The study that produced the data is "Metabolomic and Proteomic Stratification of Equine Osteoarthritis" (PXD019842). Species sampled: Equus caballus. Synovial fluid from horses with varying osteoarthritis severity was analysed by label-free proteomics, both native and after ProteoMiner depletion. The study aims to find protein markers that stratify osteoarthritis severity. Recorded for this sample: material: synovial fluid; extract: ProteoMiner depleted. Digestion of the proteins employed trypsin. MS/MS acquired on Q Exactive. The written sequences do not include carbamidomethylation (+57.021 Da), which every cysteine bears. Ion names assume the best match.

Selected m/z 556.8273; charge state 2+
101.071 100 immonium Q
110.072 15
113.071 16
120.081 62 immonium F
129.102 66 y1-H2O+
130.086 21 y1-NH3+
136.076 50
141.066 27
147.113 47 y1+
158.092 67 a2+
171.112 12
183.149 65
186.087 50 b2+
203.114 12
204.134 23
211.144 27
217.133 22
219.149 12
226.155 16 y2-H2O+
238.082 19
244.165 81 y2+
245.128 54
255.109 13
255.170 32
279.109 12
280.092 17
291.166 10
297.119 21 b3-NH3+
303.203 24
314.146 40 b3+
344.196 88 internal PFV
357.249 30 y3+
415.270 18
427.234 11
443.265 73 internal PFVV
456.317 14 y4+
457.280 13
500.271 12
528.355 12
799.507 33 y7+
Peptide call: NAQPFVVLPK
Estimated probability: 99%
Modifications: none
Elemental formula: C53H85N13O13
Calculated monoisotopic mass: 1111.6390 Da
Bond coverage: 6 of 9
Protein match: Niban apoptosis regulator 1 (NIBAN1, A0A9L0THA7)
Order not shown by the fragments: N1-A2, P4-V6